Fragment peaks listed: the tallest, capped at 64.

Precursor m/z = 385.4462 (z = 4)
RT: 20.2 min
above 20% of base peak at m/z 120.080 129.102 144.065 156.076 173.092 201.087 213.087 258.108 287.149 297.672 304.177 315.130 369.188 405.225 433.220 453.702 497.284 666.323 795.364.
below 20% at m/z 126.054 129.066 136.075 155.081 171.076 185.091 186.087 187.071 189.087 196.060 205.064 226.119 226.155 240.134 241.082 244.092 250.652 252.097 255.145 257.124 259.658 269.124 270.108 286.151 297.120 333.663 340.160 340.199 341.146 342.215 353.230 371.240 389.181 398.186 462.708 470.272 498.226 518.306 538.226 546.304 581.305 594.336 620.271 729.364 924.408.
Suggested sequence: DTAKGM(+15.99)LPDPKNVH
Estimated confidence: fairly high, 90%
Modifications: oxidation on M6; Precursor error: -0.1 ppm; Bond coverage: 6 of 13; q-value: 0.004; Precursor neutral mass: 1537.756 Da; Stretches of unproven order: D1-M6, L7-D9
Fragment assignments:
y5 2+ 297.672
y1 156.076
y4 497.284
y3 369.188
a2 189.087
y5 594.336
b3-H2O 270.108
internal-PKN 340.199
y2 255.145
b6 620.271
internal-KNV 342.215

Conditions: Sample origin: Homo sapiens. The proteins had been digested by chymotrypsin. Acquisition: HCD on Orbitrap Eclipse.